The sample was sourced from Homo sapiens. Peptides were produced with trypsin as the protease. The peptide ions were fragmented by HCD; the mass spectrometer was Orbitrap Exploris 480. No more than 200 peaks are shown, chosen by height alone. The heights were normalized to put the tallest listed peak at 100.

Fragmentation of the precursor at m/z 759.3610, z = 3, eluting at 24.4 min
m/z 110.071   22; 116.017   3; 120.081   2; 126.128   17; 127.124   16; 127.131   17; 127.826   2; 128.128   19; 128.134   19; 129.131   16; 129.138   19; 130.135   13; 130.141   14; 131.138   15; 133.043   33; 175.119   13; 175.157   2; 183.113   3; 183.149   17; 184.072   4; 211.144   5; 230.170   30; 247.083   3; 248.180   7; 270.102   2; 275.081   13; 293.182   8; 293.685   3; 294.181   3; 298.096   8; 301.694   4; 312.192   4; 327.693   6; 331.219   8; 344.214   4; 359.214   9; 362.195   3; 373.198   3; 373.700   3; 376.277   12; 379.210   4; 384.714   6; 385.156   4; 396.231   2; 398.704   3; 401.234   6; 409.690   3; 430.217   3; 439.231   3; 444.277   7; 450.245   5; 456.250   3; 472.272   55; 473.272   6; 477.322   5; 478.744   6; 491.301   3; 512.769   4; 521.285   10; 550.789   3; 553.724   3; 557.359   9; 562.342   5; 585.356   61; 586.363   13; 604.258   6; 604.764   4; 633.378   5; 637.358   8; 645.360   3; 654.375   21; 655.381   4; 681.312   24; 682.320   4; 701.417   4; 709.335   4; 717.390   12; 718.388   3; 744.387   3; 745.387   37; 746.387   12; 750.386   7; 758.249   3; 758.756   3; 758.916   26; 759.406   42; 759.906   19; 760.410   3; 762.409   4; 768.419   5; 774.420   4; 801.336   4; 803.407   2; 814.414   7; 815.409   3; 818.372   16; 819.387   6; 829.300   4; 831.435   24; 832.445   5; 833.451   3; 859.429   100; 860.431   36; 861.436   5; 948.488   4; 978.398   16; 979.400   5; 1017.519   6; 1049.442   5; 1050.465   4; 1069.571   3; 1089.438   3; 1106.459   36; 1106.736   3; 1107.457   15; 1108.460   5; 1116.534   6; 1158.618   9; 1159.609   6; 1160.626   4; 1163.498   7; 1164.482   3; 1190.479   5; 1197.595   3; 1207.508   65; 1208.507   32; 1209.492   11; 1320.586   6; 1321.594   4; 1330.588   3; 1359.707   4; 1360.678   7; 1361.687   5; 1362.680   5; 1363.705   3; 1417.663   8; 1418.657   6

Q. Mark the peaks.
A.
ion	m/z
imm(H)	110.071
imm(F)	120.081
reporter	126.128
reporter	127.124
reporter	127.131
reporter	128.128
reporter	128.134
reporter	129.131
reporter	129.138
reporter	130.135
reporter	130.141
reporter	131.138
imm(C(cam))	133.043
y1	175.119
int(PI-CO)	183.149
int(PI)	211.144
whole tag	230.170
int(C[Carbamidomethyl]H-CO)	270.102
int(C[Carbamidomethyl]N)	275.081
int(PIT-H2O)	294.181
int(C[Carbamidomethyl]H)	298.096
int(PIT)	312.192
b1	344.214
y3	379.210
b2	401.234
y7++	409.690
a3	444.277
y4	450.245
b3	472.272
b3 iso1	473.272
y5	521.285
a4	557.359
b4	585.356
b4 iso1	586.363
y11++	604.258
y11++ iso1	604.764
y6	681.312
y6 iso1	682.320
y13++	709.335
a5	717.390
a5 iso1	718.388
b5	745.387
b5 iso1	746.387
y7-NH3	801.336
y7	818.372
a6	831.435
a6 iso1	832.445
a6 iso2	833.451
b6	859.429
b6 iso1	860.431
b6 iso2	861.436
y8	978.398
y8 iso1	979.400
y9	1049.442
b8	1069.571
y10-NH3	1089.438
y10	1106.459
y10 iso1	1107.457
y10 iso2	1108.460
y11-NH3	1190.479
y11	1207.508
y11 iso1	1208.507
y12	1320.586
y12 iso1	1321.594

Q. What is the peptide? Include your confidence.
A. [TMT6plex]-NGALC[Carbamidomethyl]NPITGAC[Carbamidomethyl]HC[Carbamidomethyl]AAGFR
Match probability: 99%
Other candidates: -